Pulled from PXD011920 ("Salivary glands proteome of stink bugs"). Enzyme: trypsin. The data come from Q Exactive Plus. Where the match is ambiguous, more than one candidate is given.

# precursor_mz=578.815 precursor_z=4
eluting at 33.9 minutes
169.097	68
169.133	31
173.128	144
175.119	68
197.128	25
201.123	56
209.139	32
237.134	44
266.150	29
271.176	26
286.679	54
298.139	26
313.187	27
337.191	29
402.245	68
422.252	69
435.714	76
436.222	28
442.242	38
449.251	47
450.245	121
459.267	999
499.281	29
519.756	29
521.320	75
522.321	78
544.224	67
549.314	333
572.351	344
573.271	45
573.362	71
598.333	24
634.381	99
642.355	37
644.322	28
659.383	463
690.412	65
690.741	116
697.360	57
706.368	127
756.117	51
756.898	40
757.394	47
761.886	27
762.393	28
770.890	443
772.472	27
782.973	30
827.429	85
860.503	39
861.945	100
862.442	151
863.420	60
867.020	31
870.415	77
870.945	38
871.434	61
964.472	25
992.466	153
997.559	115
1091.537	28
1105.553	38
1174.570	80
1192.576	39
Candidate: LAQHVPTLHPTSEELSIGNIR
Conf.: 0.99
Also possible: none
Chemical formula: C101H166N30O32
Theoretical neutral mass: 2311.2284 Da
Backbone bonds with an ion: 13 of 20
Stretches of unproven order: L1-Q3, P6-L8, P10-T11, S12-E13, N19-I20
Ions assigned:
ion	m/z
int(VP-CO)	169.133
int(LS-CO)	173.128
y1	175.119
int(VP)	197.128
int(LS)	201.123
int(HV-CO)	209.139
int(HV)	237.134
y2-NH3	271.176
y5 2+	286.679
b3	313.187
y3	402.245
a4	422.252
y4-NH3	442.242
int(PTLH)	449.251
b4	450.245
y4	459.267
b9 2+	499.281
a5	521.320
int(PTSEE)	544.224
b5	549.314
y5	572.351
b11 2+	598.333
y6-NH3	642.355
y6	659.383
b13-H2O 2+	697.360
b13 2+	706.368
b14-H2O 2+	761.886
b14-H2O 2+ iso1	762.393
b14 2+	770.890
y7	772.472
b15 2+	827.429
b8	860.503
b16-H2O 2+	861.945
b16-NH3 2+	862.442
b16 2+	870.945
b9	997.559